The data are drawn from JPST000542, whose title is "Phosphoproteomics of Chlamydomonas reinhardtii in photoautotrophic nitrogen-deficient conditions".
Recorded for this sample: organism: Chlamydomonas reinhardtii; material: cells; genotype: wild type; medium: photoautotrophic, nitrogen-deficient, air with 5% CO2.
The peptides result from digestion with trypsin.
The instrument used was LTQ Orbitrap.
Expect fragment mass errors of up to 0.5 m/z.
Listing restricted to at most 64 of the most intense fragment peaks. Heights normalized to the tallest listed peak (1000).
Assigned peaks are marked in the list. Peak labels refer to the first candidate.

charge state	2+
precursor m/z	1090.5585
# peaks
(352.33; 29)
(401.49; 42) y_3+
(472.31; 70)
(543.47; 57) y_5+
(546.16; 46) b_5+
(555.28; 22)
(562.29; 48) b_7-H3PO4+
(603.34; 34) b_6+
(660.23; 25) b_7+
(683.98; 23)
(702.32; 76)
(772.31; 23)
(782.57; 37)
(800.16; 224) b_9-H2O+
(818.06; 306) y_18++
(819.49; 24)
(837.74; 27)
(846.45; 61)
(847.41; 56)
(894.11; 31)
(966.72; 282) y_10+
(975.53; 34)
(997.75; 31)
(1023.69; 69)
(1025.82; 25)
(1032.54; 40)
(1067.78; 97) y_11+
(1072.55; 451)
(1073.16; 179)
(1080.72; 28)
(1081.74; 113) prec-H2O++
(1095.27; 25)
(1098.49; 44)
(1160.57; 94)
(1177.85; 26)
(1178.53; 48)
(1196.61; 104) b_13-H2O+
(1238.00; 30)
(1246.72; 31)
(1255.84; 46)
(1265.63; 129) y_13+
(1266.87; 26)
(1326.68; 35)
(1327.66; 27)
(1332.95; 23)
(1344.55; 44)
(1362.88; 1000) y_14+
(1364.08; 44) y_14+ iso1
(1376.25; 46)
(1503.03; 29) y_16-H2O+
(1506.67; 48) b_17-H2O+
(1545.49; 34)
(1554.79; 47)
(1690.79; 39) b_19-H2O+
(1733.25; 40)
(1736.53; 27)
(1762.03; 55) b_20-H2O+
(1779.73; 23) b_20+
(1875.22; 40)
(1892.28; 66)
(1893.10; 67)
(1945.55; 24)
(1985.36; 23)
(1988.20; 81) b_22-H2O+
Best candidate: (-17.03)-QPS(+79.97)LGGGGTPPTTPAAALAALLR, probability 0.90 / (-17.03)-QPSLGGGGT(+79.97)PPTTPAAALAALLR, probability 0.10
Positional isomers that this scan does not fully resolve.
Mods: cyclisation to pyroglutamate on the N-terminus and phosphorylation on S3 | Elemental formula: C93H155N26O32P | Calculated monoisotopic mass: 2179.1038 Da | Mass error: -0.6 ppm | Bond coverage: 9 of 22 | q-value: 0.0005 | Order not fixed by the main ion series: Q1-G5, G8-T9, P11-T12, P14-L18, L21-R23